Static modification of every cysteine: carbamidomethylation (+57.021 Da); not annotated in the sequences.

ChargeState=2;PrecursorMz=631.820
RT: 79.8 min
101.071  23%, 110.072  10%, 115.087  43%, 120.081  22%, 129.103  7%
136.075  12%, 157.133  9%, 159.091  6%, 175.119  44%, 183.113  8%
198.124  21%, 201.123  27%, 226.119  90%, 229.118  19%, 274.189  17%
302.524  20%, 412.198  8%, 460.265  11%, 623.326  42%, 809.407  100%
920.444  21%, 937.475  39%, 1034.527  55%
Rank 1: IDPQWYWVR, 0.80; alternatively LDPQWYWVR, 0.15
Labelled peaks for the leading candidate:
175.119  y1
274.189  y2
460.265  y3
623.326  y4
809.407  y5
937.475  y6
1034.527  y7
229.118  b2
920.444  y6-NH3
201.123  a2
198.124  PQ-CO internal
226.119  PQ internal
412.198  PQW internal
101.071  imm(Q)
136.075  imm(Y)
159.091  imm(W)

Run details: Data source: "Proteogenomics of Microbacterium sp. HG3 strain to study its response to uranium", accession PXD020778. Sample species: Microbacterium sp. Sample details: strain: HG3. enzyme=trypsin. Run on Q Exactive HF.